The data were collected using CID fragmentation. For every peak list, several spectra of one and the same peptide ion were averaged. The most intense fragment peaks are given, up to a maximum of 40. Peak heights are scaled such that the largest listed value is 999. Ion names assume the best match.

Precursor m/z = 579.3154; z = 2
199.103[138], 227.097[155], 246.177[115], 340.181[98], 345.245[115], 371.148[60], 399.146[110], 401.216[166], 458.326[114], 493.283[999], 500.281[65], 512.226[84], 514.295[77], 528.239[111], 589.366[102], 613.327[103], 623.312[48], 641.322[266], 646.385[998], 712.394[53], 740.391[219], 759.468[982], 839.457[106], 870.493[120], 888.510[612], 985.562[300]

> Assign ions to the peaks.
246.18 = y2 +VK; 345.25 = y3 +V; 458.33 = y4 +L; 589.37 = y5 +M; 646.39 = y6 +G; 759.47 = y7 +I; 888.51 = y8 +E; 985.56 = y9 +P; 493.28 = y9^2+; 399.15 = b4; 512.23 = b5 +I; 870.49 = y8-H2O; 371.15 = a4; 199.10 = int. PE-CO; 227.10 = int. PE; 340.18 = int. PEI; 401.22 = int. GMLV; 528.24 = int. PEIGM; 641.32 = int. PEIGML

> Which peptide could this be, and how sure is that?
GDPEIGMLVVK
Conf.: 99%

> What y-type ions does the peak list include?
y2, y3, y4, y5, y6, y7, y8 and y9.

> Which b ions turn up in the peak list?
b4 and b5.

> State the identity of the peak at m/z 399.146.
mz=399.146; ion=b4; description=the first 4 residues (GDPE), charge 1+